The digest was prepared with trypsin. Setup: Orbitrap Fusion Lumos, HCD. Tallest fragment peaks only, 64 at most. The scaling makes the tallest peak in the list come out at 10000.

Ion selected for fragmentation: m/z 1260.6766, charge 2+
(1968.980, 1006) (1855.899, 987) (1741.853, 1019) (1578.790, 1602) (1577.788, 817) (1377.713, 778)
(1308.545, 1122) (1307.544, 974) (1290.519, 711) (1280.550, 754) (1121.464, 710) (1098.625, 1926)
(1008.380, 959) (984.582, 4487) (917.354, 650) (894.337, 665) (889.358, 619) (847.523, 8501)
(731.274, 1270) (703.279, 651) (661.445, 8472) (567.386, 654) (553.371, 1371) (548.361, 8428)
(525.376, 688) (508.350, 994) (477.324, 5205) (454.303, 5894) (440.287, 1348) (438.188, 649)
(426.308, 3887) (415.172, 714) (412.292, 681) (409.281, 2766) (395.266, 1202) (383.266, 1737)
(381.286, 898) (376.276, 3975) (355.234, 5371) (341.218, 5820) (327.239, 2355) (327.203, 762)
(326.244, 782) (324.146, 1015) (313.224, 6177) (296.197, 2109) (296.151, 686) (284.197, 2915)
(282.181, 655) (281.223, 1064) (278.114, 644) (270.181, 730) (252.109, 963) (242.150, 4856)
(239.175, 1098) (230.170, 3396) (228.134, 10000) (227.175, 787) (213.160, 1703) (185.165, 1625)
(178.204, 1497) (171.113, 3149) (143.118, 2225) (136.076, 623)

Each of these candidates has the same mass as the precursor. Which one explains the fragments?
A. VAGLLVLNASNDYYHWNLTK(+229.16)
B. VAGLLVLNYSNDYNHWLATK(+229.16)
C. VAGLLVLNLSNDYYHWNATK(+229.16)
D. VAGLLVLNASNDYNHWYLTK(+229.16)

Answer: B, VAGLLVLNYSNDYNHWLATK(+229.16). Matched b and y ions by option: 7 for A, 13 for B, 8 for C and 7 for D.

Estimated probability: 99%
Ion assignments: 228.134 is b3, 847.523 is y5, 661.445 is y4, 548.361 is y3, 313.224 is a4, 454.303 is b5, 341.218 is b4, 355.234 is internal AGLL, 477.324 is y2, 242.150 is internal AGL, 984.582 is y6, 376.276 is y1, 426.308 is a5, 230.170 is cleaved tag, 171.113 is b2, 284.197 is internal GLL, 143.118 is a2, 1098.625 is y7, 383.266 is internal GLLV, 213.160 is internal LV, 185.165 is internal LV-CO, 553.371 is b6, 440.287 is internal LVLN, 324.146 is internal HW, 252.109 is internal NH, 1577.788 is y11, 227.175 is internal LL, 326.244 is internal LLV, 327.203 is internal VLN, 415.172 is internal YNH, 525.376 is a6, 296.151 is internal HW-CO, 438.188 is internal NHW, 278.114 is internal NY, 136.076 is Imm-Y